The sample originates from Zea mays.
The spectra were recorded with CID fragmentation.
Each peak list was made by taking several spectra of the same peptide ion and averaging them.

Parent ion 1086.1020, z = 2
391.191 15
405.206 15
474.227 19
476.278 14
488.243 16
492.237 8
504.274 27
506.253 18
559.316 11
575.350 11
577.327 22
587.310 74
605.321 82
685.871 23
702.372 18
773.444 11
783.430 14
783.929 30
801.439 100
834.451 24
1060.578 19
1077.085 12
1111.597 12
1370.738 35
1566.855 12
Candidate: VAGYLTPVPGGVGPMTVAMLLK
Est. probability: 90%
PTMs: none; Monoisotopic mass: 2170.1894 Da; Intensity explained: 89%; Backbone bonds with an ion: 7 of 21; Residues the ladder does not order: V1-Y4, P9-V12, G13-V17, A18-K22
Ion assignments:
391.191 → b4
405.206 → int. AGYL
476.278 → a5
504.274 → b5
575.350 → y5
577.327 → a6
587.310 → b6-H2O
605.321 → b6
685.871 → y14++
702.372 → b7
773.444 → a8
783.430 → b8-H2O
783.929 → y16++
801.439 → b8
834.451 → y17++
1060.578 → y10
1077.085 → precursor-H2O++
1111.597 → b12
1370.738 → y14
1566.855 → y16